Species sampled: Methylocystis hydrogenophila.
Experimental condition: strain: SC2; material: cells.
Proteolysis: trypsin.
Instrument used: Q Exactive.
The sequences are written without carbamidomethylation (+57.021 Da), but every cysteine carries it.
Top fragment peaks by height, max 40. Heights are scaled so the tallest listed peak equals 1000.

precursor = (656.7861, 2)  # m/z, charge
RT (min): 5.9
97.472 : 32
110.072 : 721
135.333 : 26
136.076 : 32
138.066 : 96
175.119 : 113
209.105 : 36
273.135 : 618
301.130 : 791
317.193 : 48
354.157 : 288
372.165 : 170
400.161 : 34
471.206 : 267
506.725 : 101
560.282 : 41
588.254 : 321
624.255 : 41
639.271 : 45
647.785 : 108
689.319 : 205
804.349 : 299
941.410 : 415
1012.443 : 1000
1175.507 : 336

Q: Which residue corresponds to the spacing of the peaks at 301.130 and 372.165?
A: The spacing comes out at 71.035. That corresponds to alanine (A), residue mass 71.037.

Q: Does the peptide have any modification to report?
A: No reportable modification.

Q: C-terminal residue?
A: It is arginine (R).

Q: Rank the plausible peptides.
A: HYAHDENEAAR
ID confidence: 99%

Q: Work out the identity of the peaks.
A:
mz,ion
1012.443,y9
301.130,b2
110.072,imm. H
273.135,a2
941.410,y8
1175.507,y10
588.254,y10++
804.349,y7
354.157,b3-H2O
471.206,y8++
689.319,y6
372.165,b3
175.119,y1
647.785,p-H2O++
506.725,y9++
317.193,y3
624.255,b5
560.282,y5
209.105,int(AH)
136.076,imm. Y

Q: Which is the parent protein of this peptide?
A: Phosphoribulokinase (EHO51_00045, A0A3G8M0X5, Methylocystis rosea), residues 97 to 107 (other genes whose proteins hold it: 1).

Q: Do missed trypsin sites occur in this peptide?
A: It has none.

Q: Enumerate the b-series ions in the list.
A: b2, b3 and b5.